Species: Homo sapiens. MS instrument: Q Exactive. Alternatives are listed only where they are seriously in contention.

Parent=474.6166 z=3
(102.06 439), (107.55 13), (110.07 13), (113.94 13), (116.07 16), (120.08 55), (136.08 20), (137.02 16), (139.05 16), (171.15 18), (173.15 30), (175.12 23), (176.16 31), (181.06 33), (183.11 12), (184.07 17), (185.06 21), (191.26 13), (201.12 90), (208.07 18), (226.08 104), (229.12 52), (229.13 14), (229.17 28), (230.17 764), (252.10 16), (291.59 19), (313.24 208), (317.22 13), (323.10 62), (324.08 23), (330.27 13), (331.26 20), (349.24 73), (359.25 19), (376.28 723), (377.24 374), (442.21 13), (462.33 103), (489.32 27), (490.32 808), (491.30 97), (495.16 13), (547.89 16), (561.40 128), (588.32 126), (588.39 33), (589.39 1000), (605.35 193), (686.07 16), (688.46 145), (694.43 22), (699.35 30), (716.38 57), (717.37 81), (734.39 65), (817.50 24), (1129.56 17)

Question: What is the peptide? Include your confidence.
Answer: [TMT6plex]-FEVEVNVK[TMT6plex]
Assignment confidence: 0.98
Other candidates: none

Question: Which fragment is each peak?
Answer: 102.06 [imm E]; 120.08 [imm F]; 201.12 [internal EV-CO]; 229.12 [internal EV]; 230.17 [whole tag]; 349.24 [a1]; 359.25 [y1-NH3]; 376.28 [y1]; 377.24 [b1]; 589.39 [y3]; 605.35 [b3]; 688.46 [y4]; 716.38 [b4-H2O]; 734.39 [b4]; 817.50 [y5]